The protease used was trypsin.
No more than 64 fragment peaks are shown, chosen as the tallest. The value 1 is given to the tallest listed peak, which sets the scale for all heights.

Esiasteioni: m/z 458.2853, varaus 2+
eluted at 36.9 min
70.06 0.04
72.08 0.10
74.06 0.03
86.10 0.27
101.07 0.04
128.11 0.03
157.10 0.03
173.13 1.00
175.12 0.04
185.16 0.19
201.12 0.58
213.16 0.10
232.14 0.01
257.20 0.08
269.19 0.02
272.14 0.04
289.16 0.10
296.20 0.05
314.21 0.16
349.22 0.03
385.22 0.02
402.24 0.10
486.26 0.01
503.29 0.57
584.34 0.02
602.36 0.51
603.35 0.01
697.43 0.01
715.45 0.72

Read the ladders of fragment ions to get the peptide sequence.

A precursor at m/z 458.2853 with charge 2+ means a neutral mass of 914.556 Da.

The y series goes from the C-terminus, and its starting value is water plus a proton (19.018):
y1 175.12: +156.10 = R
y2 232.14: +57.02 = G
y3 289.16: +57.02 = G
y4 402.24: +113.08 = L/I
y5 503.29: +101.05 = T
y6 602.36: +99.07 = V
y7 715.45: +113.09 = L/I
Mass difference, last y ion to MH+: 200.11 = a mass that would fit L/I + S, or T + V

Take a proton (1.007) as the start and read the b series from the N-terminus:
b2 201.12: +200.11 = a mass that would fit L/I + S, or T + V
b3 314.21: +113.09 = L/I

Sequence with mass gaps: [200.11 Da]LVTLGGR. Any L could be I.

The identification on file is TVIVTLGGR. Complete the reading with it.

Gap 200.11 -> TV (200.116)
The peptide's calculated mass is 914.555 Da.

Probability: 0.99
Fragment annotation: 72.08 imm. V | 74.06 a1 | 86.10 imm. L/I | 173.13 a2 | 175.12 y1 | 185.16 VI-28 internal | 201.12 b2 | 213.16 VI internal | 232.14 y2 | 272.14 y3-17 | 289.16 y3 | 296.20 b3-18 | 314.21 b3 | 349.22 y7-18^2+ | 385.22 y4-17 | 402.24 y4 | 486.26 y5-17 | 503.29 y5 | 602.36 y6 | 697.43 y7-18 | 715.45 y7